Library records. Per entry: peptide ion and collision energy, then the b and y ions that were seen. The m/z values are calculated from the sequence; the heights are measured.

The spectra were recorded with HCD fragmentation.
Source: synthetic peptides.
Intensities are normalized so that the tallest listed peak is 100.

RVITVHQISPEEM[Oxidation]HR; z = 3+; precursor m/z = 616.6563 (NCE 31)
175.119, 14 = y1;
353.722, 25 = b6^2;
359.153, 4 = y5^2;
407.679, 13 = y6^2;
417.751, 100 = b7^2;
451.195, 6 = y7^2;
459.213, 5 = y3;
470.309, 3 = b4;
474.293, 18 = b8^2;
517.809, 18 = b9^2;
569.377, 29 = b5;
588.256, 7 = y4;
640.296, 4 = y10^2;
706.436, 42 = b6;
814.351, 35 = y6;
901.383, 33 = y7;
1014.467, 21 = y8;
1142.526, 4 = y9

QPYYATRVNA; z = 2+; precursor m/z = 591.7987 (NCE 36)
204.098, 7 = y2;
459.267, 7 = y4;
547.275, 22 = b9^2;
560.315, 44 = y5;
631.352, 100 = y6;
794.416, 62 = y7;
957.479, 96 = y8;
1054.532, 6 = y9

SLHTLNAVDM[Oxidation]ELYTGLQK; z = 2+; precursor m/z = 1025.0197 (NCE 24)
147.113, 20 = y1;
275.171, 44 = y2;
338.182, 100 = b3;
388.255, 12 = y3;
439.230, 92 = b4;
445.277, 61 = y4;
546.325, 56 = y5;
552.314, 52 = b5;
666.357, 35 = b6;
709.388, 62 = y6;
737.394, 54 = b7;
822.472, 22 = y7;
836.462, 56 = b8;
924.962, 18 = y16^2;
951.489, 41 = b9;
1098.525, 40 = b10;
1098.550, 40 = y9;
1213.577, 49 = y10;
1312.645, 29 = y11;
1340.651, 24 = b12;
1383.682, 26 = y12;
1497.725, 44 = y13;
1610.809, 13 = y14;
1711.857, 15 = y15

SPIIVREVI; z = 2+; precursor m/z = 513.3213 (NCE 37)
132.102, 7 = y1;
185.092, 30 = b2;
231.170, 1 = y2;
298.176, 14 = b3;
411.260, 2 = b4;
469.805, 2 = y8^2;
516.314, 11 = y4;
615.382, 51 = y5;
666.430, 2 = b6;
728.466, 100 = y6;
795.472, 6 = b7;
841.551, 60 = y7;
894.541, 1 = b8;
938.603, 4 = y8

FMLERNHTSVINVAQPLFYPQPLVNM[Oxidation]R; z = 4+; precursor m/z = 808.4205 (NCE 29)
175.119, 2 = y1;
373.205, 15 = y6^2;
436.197, 6 = y3;
481.578, 3 = b12^3;
485.761, 39 = y8^2;
514.601, 3 = b13^3;
515.250, 2 = b8^2;
535.266, 6 = y4;
538.280, 9 = b14^3;
558.766, 4 = b9^2;
567.292, 13 = y9^2;
580.966, 5 = b15^3;
608.301, 6 = b10^2;
613.317, 6 = b16^3;
648.350, 3 = y5;
651.012, 1 = b17^3;
664.843, 9 = b11^2;
677.344, 1 = b5;
721.864, 40 = b12^2;
745.403, 68 = y6;
745.895, 4 = y12^2;
771.398, 45 = b13^2;
791.387, 2 = b6;
806.917, 37 = b14^2;
870.946, 100 = b15^2;
873.461, 5 = y7;
919.473, 6 = b16^2;
928.446, 3 = b7;
970.509, 61 = b25^3;
970.514, 61 = y8;
976.015, 25 = b17^2;
1029.493, 2 = b8;
1049.549, 17 = b18^2;
1131.080, 8 = b19^2;
1133.577, 8 = y9;
1215.594, 3 = b10;
1243.636, 1 = b21^2;
1280.646, 6 = y10;
1328.678, 3 = b11;
1442.721, 1 = b12;
1490.782, 2 = y12;
1541.789, 2 = b13;
1612.826, 2 = b14;
1740.885, 4 = b15

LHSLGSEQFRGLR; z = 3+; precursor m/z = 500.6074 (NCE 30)
175.119, 6 = y1;
251.150, 32 = b2;
288.203, 1 = y2;
338.182, 3 = b3;
345.224, 1 = y3;
388.730, 3 = y6^2;
496.767, 1 = y8^2;
525.278, 10 = y9^2;
578.299, 1 = b10^2;
581.820, 14 = y10^2;
595.320, 1 = b6;
625.336, 100 = y11^2;
693.865, 4 = y12^2

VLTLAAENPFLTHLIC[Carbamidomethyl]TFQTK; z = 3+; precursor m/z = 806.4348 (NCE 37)
147.113, 15 = y1;
213.160, 100 = b2;
248.160, 40 = y2;
314.207, 54 = b3;
376.219, 17 = y3;
427.292, 2 = b4;
498.329, 3 = b5;
523.287, 15 = y4;
574.300, 6 = y9^2;
624.335, 18 = y5;
624.824, 6 = y10^2;
681.366, 6 = y11^2;
754.900, 3 = y12^2;
784.366, 40 = y6;
803.427, 32 = y13^2;
860.448, 10 = y14^2;
897.450, 36 = y7;
924.969, 3 = y15^2;
960.488, 9 = y16^2;
996.006, 9 = y17^2;
1010.534, 23 = y8;
1147.593, 31 = y9;
1248.641, 34 = y10;
1361.725, 15 = y11;
1508.793, 7 = y12;
1605.846, 19 = y13;
1719.889, 2 = y14

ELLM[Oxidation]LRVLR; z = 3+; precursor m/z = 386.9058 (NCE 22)
175.119, 1 = y1;
243.134, 1 = b2;
272.190, 7 = y4^2;
288.203, 1 = y2;
328.732, 35 = y5^2;
386.723, 3 = b6^2;
387.271, 3 = y3;
402.250, 75 = y6^2;
458.792, 100 = y7^2;
515.334, 4 = y8^2

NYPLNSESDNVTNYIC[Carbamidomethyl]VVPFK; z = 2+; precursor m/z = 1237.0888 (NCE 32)
147.113, 9 = y1;
278.114, 9 = b2;
294.181, 11 = y2;
375.166, 15 = b3;
391.234, 100 = y3;
488.250, 2 = b4;
490.302, 25 = y4;
589.371, 4 = y5;
602.293, 2 = b5;
689.325, 1 = b6;
749.401, 19 = y6;
862.486, 6 = y7;
1025.549, 5 = y8;
1098.536, 7 = y19^2;
1139.592, 6 = y9;
1180.067, 2 = y20^2;
1233.538, 2 = b11;
1240.639, 17 = y10;
1334.586, 4 = b12;
1339.708, 4 = y11;
1448.629, 2 = b13;
1453.751, 5 = y12;
1568.778, 4 = y13;
1655.810, 7 = y14;
1784.852, 3 = y15;
1871.884, 3 = y16;
1985.927, 2 = y17

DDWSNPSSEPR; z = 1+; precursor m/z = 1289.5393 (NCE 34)
175.119, 10 = y1;
231.061, 2 = b2;
272.172, 100 = y2;
401.214, 3 = y3;
417.140, 5 = b3;
488.246, 5 = y4;
504.173, 3 = b4;
618.215, 4 = b5;
672.331, 17 = y6;
786.374, 6 = y7;
1059.485, 95 = y9;
1174.512, 31 = y10

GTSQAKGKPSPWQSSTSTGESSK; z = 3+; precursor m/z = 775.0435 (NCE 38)
147.113, 30 = y1;
159.076, 40 = b2;
234.145, 43 = y2;
321.177, 69 = y3;
374.167, 23 = b4;
445.204, 19 = b5;
507.241, 33 = y5;
608.289, 41 = y6;
695.321, 29 = y7;
883.400, 42 = y9;
942.500, 19 = b10;
970.432, 100 = y10;
1098.491, 24 = y11;
1284.570, 31 = y12;
1381.623, 20 = y13

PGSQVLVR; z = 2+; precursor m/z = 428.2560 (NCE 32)
155.081, 22 = b2;
175.119, 15 = y1;
242.114, 8 = b3;
274.187, 5 = y2;
307.703, 1 = y5^2;
370.172, 7 = b4;
387.271, 16 = y3;
469.241, 4 = b5;
486.340, 21 = y4;
582.325, 2 = b6;
614.398, 11 = y5;
681.393, 1 = b7;
701.430, 34 = y6;
758.452, 100 = y7